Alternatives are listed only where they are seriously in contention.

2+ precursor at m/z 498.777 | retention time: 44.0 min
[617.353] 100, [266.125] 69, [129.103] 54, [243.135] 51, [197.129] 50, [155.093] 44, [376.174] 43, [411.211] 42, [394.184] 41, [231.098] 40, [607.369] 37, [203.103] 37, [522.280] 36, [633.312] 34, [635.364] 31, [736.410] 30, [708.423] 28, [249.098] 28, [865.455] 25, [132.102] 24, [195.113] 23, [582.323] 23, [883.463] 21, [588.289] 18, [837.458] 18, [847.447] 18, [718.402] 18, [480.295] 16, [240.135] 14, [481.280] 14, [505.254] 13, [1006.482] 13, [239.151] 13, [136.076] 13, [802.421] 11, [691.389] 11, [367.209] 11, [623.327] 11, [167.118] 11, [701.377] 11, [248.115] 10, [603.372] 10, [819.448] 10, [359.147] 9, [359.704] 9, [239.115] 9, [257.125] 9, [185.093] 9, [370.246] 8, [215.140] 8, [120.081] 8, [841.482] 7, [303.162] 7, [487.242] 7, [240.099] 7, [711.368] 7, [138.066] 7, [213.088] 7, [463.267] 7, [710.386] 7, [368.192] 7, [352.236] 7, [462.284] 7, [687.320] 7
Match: HQQKLTEI (99%)
Modifications: none
Monoisotopic mass: 995.5400 Da
Explained intensity: 58%
Bonds covered: 6 of 7
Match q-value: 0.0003
Precursor neutral mass: 995.539 Da
Assignments: y1 (132.10), LT-H2O internal (197.13), TE-CO internal (203.10), TE-H2O internal (213.09), LT internal (215.14), TE internal (231.10), y2-H2O (243.14), b2-H2O (248.12), b2-NH3 (249.10), QQ internal (257.13), b2 (266.13), b6-H2O++ (359.70), QKL internal (370.25), b3-H2O (376.17), b3 (394.18), b4-NH3 (505.25), b4 (522.28), y5 (603.37), a5 (607.37), b5-H2O (617.35), b5 (635.36), b6-H2O (718.40), b6 (736.41), a7 (837.46), y7-H2O (841.48), b7-H2O (847.45), b7 (865.46)

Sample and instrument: Taxonomy: Homo sapiens. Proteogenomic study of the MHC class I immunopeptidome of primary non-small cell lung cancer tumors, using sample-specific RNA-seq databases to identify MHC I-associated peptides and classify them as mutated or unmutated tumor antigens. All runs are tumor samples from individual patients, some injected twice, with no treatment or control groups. Recorded for this sample: material: lung tumor tissue; clinical group: non-small cell lung carcinoma; extract: MHC class I immunoprecipitation (W6/32), eluted peptides. Digestion enzyme: none used. Spectra from orbitrap.